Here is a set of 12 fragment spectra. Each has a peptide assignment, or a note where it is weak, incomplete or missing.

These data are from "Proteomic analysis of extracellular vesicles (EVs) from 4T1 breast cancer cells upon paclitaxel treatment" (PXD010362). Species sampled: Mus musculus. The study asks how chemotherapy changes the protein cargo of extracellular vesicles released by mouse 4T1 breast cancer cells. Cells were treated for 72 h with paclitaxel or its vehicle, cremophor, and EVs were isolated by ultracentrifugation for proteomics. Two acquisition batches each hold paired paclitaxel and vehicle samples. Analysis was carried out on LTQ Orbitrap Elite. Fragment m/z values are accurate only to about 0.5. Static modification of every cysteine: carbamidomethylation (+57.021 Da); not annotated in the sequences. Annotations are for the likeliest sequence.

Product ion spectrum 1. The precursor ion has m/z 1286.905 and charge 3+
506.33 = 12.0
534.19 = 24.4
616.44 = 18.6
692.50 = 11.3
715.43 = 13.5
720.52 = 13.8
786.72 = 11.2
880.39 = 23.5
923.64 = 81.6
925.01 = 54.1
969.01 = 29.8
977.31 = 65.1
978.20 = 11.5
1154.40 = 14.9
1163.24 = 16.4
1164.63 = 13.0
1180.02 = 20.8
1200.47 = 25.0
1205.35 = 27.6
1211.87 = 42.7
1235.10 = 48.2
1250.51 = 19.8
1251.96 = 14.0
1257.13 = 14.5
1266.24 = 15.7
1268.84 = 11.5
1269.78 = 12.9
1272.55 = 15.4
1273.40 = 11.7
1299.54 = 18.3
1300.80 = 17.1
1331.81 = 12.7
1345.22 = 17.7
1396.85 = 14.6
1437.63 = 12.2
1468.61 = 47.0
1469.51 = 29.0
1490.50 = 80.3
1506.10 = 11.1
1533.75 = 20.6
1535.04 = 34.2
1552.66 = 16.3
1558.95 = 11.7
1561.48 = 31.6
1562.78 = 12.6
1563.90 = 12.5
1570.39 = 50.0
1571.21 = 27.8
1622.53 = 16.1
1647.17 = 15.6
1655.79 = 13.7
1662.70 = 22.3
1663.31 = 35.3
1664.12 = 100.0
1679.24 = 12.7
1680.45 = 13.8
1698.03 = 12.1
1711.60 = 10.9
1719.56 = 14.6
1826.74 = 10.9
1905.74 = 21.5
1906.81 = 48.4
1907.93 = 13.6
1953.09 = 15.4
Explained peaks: nothing assigned
Call: none found

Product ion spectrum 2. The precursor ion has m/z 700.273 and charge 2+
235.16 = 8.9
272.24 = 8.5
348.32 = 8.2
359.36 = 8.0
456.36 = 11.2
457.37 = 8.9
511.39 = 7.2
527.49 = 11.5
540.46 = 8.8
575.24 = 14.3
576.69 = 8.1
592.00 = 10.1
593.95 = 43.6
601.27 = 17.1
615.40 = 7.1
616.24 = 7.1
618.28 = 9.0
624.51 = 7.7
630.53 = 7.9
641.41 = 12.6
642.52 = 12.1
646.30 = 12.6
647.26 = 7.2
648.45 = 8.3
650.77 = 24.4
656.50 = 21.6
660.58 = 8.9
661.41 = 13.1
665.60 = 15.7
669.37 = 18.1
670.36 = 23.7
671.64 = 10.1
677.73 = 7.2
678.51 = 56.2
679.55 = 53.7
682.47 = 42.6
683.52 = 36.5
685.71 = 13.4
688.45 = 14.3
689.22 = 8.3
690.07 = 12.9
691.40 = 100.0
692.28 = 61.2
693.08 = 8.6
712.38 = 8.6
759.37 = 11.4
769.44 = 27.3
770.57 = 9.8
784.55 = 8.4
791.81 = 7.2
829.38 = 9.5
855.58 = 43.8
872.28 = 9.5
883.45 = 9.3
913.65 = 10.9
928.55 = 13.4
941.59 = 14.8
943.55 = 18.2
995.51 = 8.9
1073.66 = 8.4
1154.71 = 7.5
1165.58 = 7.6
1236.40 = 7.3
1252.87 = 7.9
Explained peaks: nothing assigned
Call: not identified

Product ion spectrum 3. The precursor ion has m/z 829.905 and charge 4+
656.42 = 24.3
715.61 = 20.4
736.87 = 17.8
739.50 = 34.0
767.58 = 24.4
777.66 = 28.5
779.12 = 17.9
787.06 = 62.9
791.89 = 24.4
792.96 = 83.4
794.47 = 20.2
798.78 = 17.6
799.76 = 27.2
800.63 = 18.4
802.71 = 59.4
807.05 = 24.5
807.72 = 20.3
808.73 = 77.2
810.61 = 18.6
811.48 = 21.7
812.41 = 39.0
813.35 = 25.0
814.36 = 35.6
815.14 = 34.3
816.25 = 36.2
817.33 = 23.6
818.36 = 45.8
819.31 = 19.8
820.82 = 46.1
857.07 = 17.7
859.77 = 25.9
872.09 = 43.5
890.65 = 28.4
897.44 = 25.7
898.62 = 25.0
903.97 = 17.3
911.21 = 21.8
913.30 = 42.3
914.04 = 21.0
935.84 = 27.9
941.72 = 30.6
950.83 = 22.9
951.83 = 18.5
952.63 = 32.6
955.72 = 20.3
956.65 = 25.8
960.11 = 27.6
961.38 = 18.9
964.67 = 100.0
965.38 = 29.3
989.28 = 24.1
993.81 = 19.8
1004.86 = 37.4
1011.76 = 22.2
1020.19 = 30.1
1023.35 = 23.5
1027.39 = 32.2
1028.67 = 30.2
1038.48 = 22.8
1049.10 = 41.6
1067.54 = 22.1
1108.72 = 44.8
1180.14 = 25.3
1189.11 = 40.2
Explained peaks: nothing assigned
Call: none found

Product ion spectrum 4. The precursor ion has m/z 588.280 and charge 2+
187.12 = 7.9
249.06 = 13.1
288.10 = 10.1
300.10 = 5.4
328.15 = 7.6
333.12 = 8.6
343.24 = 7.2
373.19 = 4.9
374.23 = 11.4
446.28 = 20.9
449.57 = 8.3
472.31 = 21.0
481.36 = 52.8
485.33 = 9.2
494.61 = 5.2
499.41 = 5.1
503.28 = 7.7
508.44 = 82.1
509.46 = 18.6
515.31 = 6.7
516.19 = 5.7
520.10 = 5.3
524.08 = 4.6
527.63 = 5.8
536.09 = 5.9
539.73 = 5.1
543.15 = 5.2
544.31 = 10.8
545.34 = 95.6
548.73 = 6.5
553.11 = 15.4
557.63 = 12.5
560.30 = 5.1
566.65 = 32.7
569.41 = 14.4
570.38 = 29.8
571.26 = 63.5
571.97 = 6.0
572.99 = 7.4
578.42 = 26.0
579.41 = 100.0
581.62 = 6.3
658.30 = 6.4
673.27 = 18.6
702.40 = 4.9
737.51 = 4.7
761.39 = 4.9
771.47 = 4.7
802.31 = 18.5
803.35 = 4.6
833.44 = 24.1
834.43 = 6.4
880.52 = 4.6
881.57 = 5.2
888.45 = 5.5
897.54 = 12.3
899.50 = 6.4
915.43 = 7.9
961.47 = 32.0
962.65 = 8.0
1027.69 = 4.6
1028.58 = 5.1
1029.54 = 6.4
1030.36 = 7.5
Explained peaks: nothing assigned
Call: not identified

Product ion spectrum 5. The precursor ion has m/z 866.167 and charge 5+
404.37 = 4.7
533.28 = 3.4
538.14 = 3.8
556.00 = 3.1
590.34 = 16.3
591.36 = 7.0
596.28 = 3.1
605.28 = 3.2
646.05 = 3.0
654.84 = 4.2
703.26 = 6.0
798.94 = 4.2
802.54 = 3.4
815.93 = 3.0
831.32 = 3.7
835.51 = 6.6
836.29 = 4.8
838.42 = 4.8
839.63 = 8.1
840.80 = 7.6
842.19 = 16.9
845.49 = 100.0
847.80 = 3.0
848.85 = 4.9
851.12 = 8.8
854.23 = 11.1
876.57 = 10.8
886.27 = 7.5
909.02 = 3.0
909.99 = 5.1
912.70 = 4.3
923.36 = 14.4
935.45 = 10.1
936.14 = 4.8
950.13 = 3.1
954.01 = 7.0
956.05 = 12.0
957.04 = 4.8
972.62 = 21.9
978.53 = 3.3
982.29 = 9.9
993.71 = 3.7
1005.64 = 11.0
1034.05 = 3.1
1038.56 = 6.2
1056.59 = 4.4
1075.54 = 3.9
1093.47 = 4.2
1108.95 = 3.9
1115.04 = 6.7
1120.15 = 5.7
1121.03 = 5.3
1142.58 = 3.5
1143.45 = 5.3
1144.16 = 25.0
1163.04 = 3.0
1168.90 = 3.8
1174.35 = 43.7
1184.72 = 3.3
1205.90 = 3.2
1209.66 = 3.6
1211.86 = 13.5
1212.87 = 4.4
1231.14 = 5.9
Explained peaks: nothing assigned
Call: unassigned

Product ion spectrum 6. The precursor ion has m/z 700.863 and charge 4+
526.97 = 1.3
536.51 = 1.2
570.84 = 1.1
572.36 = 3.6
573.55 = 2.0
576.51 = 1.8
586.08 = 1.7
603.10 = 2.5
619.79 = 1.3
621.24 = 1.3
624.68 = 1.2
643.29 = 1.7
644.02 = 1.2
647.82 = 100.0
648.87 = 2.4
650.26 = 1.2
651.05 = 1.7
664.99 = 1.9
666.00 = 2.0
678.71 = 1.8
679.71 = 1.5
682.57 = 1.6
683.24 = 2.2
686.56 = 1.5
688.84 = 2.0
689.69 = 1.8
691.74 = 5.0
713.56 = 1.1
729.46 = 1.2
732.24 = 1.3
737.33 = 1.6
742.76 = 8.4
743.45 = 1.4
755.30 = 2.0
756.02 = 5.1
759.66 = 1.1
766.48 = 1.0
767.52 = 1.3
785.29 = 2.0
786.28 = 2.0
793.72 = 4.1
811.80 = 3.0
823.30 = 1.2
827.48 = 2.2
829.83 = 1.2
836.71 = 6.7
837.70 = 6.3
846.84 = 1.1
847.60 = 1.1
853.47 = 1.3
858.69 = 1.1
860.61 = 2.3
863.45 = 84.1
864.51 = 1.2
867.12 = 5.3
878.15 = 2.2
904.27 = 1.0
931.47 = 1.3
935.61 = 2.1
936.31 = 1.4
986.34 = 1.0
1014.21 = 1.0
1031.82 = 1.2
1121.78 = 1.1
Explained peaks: nothing assigned
Call: none found

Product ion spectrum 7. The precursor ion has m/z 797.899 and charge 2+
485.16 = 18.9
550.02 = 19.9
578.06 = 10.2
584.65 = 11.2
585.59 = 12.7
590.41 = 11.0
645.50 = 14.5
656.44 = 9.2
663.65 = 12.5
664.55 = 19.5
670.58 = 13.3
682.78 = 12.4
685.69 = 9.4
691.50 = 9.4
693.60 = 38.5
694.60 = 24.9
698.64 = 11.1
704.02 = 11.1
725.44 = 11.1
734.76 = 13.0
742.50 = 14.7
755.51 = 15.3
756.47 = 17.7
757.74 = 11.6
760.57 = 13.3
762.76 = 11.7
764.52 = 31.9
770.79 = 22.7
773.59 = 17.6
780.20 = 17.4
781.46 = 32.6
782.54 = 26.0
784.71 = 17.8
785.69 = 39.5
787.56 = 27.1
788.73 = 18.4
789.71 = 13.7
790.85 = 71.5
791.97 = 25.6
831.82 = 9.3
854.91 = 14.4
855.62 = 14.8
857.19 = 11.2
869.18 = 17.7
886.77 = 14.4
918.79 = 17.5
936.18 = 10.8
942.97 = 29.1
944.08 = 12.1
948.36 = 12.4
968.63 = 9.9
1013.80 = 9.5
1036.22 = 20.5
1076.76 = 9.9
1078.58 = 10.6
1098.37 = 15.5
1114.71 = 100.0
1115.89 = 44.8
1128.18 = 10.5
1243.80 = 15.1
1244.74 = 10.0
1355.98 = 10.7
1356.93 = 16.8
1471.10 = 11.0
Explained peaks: nothing assigned
Call: no confident match

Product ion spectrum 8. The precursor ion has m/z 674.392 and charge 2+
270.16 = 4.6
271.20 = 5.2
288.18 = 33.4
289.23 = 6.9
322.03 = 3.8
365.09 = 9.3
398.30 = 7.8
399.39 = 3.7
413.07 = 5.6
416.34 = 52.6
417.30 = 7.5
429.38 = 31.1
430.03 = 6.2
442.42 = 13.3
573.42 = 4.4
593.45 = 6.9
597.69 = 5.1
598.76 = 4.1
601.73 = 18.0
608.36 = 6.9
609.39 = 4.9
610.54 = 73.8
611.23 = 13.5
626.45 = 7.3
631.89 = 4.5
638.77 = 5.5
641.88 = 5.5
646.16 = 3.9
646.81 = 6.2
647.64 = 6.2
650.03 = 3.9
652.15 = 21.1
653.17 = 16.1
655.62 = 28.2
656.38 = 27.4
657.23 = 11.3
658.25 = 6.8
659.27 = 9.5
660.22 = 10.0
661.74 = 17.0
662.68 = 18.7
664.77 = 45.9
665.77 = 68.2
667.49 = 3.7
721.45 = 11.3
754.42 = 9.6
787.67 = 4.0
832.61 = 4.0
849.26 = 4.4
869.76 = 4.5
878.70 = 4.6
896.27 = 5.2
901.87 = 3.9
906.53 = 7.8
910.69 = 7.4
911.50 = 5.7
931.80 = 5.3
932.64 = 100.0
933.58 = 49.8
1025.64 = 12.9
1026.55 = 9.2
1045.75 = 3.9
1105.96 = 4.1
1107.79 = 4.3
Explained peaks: nothing assigned
Call: no reliable match

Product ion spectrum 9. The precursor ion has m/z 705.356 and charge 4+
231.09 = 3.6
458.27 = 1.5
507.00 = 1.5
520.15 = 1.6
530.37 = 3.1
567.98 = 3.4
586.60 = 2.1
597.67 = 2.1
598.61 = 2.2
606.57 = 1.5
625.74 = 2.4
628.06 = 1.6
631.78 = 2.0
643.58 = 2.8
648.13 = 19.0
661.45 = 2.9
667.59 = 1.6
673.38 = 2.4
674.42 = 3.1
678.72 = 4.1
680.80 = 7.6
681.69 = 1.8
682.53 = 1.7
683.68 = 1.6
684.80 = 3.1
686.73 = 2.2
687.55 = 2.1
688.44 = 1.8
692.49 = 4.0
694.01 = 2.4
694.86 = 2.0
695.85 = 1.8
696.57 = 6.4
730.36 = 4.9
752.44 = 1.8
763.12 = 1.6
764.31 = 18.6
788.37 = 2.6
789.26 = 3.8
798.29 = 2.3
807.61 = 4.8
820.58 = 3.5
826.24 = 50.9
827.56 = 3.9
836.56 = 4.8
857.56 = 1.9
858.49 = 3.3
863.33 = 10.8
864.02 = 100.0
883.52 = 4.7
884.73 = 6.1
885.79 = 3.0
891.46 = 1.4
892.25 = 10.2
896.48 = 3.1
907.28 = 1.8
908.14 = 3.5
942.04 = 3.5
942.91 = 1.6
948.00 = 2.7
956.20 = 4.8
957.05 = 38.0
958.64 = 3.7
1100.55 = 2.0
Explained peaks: nothing assigned
Call: none found

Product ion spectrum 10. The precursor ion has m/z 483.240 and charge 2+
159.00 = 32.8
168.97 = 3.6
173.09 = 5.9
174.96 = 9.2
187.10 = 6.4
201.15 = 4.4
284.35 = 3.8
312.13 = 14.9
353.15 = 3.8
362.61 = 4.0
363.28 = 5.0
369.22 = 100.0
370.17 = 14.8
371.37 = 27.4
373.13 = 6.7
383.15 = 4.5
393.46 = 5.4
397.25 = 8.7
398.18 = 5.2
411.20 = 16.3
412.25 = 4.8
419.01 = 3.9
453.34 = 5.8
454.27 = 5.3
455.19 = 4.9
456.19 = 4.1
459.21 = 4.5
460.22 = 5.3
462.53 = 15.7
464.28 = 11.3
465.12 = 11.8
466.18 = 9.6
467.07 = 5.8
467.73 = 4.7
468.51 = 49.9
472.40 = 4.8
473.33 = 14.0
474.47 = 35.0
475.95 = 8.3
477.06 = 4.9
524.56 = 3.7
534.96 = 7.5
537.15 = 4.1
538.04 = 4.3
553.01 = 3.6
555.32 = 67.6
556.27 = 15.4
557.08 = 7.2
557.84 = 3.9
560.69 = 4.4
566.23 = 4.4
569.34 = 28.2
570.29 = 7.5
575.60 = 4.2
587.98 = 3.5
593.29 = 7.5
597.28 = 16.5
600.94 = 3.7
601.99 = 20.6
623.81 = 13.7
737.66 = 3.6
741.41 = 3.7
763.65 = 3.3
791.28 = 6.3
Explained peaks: 569.34 y5, 284.35 b2 +(ac)-QL, 397.25 b3 +L, 468.51 b4 +A, 369.22 a3, 474.47 parent-18(2+), 570.29 y5+i
Call: (ac)-QLLAPS(ph)SK (about even) / (ac)-QLLAPSS(ph)K (less likely)
The peaks do not settle the modification site.

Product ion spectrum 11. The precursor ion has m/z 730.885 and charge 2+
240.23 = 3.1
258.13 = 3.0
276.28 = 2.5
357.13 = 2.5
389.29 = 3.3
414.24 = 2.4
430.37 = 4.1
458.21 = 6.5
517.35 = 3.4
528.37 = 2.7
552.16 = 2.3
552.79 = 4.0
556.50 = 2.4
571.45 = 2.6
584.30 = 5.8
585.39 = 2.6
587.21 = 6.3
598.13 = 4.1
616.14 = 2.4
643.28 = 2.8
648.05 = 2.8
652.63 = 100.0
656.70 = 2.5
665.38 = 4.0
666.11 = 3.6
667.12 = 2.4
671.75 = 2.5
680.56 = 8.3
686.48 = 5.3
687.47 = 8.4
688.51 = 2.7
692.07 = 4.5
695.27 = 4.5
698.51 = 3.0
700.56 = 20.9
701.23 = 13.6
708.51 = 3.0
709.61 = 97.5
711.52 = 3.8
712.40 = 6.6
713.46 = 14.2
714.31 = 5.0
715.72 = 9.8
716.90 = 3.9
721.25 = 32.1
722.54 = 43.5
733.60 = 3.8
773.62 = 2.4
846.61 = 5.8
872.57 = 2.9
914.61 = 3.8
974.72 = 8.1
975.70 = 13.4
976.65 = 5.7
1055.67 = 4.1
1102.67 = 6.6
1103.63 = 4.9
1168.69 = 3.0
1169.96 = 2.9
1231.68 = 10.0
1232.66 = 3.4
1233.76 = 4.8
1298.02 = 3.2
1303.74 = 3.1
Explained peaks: nothing assigned
Call: unassigned

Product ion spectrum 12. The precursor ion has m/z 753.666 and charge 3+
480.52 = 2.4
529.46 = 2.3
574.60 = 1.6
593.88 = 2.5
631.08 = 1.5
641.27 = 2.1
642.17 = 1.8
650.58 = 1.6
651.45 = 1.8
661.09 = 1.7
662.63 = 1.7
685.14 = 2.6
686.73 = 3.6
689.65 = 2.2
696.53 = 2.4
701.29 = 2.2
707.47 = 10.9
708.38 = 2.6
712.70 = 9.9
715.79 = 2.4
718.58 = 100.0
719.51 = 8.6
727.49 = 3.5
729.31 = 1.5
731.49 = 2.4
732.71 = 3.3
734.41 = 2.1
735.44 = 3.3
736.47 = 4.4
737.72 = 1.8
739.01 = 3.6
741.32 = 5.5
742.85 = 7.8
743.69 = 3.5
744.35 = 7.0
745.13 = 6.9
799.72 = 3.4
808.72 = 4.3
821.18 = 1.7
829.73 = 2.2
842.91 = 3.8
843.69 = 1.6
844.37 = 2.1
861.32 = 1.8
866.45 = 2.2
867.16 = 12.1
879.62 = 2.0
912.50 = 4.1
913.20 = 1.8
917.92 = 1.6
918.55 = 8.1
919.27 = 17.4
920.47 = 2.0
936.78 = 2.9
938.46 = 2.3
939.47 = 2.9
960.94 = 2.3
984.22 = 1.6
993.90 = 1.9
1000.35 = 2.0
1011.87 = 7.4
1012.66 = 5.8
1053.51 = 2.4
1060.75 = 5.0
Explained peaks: nothing assigned
Call: none found